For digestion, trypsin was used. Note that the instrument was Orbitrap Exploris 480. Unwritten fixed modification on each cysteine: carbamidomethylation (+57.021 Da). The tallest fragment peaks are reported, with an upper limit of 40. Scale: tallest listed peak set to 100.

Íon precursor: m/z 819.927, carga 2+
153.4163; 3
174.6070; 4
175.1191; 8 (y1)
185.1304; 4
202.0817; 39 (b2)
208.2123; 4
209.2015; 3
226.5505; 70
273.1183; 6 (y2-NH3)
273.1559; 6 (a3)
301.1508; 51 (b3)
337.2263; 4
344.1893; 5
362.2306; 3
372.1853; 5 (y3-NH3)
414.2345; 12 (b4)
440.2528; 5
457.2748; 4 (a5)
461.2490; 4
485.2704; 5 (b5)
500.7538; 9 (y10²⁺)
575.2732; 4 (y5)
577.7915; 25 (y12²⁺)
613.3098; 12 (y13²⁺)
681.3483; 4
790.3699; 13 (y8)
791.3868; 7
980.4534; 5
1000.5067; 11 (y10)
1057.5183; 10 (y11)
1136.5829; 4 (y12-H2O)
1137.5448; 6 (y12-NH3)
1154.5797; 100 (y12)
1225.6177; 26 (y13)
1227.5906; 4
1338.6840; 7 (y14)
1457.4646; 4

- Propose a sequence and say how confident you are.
  1. SNVIAPGPIGGTEGVDR | confident, 99%